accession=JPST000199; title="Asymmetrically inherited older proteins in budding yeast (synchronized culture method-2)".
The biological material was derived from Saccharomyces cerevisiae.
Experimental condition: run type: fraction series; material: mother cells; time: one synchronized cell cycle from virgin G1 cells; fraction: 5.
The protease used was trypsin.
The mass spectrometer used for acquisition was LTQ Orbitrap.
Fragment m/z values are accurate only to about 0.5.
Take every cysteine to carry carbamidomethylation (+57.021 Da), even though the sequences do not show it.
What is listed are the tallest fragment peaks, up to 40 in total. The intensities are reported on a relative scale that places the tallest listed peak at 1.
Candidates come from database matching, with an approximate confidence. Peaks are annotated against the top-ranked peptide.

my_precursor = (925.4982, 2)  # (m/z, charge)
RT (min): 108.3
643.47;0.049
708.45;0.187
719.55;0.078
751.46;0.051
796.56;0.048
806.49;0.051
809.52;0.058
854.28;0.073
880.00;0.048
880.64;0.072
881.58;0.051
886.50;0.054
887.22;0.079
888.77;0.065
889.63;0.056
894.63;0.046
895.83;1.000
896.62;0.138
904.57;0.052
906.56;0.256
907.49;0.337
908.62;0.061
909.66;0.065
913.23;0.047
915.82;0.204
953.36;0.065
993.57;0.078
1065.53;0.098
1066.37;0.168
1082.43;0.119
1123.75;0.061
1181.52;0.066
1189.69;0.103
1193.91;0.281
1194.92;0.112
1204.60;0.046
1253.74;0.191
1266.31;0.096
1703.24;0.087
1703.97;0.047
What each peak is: 809.52 y7+; 880.64 y8+ +A; 993.57 y9+ +L; 1193.91 y11+ +SI; 1204.60 b11+; 1703.97 b16+; 881.58 y8+ isotope; 1194.92 y11+ isotope
Hits:
1) NAELTQSILAYEASLVK - good
PTMs: none
Molecular formula: C82H136N20O28
Calculated mass: 1848.9833 Da
Precursor mass error: -0.8 ppm
Matched intensity: 15%
Bonds covered: 6 of 16
From protein: CWF19-like protein DRN1 (DRN1, P53255)
Location: 328-344
Protein's organism: Saccharomyces cerevisiae
Neutral mass: 1848.982 Da
Residues whose order the peaks leave open: N1-Q6, S7-I8, E12-V16